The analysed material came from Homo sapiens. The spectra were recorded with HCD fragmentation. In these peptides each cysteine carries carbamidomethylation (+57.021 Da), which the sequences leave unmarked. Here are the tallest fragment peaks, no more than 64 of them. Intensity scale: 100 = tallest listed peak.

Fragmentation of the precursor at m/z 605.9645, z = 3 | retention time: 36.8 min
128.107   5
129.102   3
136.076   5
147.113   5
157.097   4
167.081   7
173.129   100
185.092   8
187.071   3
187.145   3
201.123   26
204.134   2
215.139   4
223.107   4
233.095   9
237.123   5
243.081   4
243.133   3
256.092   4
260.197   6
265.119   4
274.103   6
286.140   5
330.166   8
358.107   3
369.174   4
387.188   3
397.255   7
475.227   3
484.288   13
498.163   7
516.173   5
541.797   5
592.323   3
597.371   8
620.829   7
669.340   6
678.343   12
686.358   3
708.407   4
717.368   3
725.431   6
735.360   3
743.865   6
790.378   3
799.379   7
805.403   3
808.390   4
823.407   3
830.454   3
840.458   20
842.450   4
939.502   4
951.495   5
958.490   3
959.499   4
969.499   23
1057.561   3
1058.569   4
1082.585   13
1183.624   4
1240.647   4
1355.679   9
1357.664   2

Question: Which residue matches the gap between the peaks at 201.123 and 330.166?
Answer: Subtraction gives 129.043, which matches the residue mass of glutamate (E) (129.043).

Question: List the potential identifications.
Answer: SIEMN[+0.9840]GTLEDQLSHLK, probability 99%

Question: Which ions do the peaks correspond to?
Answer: 173.129 a(2); 201.123 b(2); 969.499 y(8); 840.458 y(7); 1082.585 y(9); 484.288 y(4); 678.343 y(12)++; 1355.679 y(12); 597.371 y(5); 330.166 b(3); 620.829 y(11)++; 397.255 y(3); 799.379 y(14)-H2O++; 274.103 internal N[+0.9840]GT; 743.865 y(13)++; 260.197 y(2); 725.431 y(6); 669.340 y(12)-H2O++; 951.495 y(8)-H2O; 147.113 y(1); 541.797 y(9)++; 256.092 internal N[+0.9840]GT-H2O; 808.390 y(14)++; 1240.647 y(11); 215.139 internal TL; 1183.624 y(10); 708.407 y(6)-NH3; 129.102 y(1)-H2O; 243.133 internal IE; 592.323 y(10)++; 187.145 internal TL-CO; 387.188 internal N[+0.9840]GTL